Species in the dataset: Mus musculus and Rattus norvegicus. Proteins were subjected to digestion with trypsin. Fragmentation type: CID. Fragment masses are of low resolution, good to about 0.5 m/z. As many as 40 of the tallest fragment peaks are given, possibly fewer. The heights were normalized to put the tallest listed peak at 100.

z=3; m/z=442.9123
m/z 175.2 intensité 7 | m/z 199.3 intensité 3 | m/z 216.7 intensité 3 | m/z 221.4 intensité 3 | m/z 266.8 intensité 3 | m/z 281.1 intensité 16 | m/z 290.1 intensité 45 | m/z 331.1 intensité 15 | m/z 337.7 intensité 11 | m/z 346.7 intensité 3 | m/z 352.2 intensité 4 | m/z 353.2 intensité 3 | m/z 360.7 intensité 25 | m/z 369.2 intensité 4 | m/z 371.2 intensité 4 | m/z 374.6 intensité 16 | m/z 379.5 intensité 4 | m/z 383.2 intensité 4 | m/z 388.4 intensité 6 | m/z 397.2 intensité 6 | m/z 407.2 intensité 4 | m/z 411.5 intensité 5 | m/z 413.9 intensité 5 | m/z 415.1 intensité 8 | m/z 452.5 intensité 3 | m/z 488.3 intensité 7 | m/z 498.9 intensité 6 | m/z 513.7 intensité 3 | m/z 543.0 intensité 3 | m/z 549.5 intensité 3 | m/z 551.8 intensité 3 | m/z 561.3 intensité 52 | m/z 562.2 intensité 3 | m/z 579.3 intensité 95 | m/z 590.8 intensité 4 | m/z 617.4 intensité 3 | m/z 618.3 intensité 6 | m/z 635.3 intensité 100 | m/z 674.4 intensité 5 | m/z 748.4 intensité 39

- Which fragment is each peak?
  y5^2+ 331.1, y6 748.4, y6^2+ 374.6, y10^2+ 635.3, b5 579.3, b5^2+ 290.1, b10^2+ 590.8, b5-H2O 561.3, b5-H2O^2+ or y4^2+ 281.1, b5-H2O iso1 562.2

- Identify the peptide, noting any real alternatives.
  1) GVKM(ox)FSTVWKK, probability 98%

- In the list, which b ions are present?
  b5 and b10.

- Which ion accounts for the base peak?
  The identity of the m/z 635.3 peak is y10^2+: the last 10 residues (VKMFSTVWKK), charge 2+.

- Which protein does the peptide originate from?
  RCG32408 (rCG_32408, A6JXM0, Rattus norvegicus), residues 40 to 50.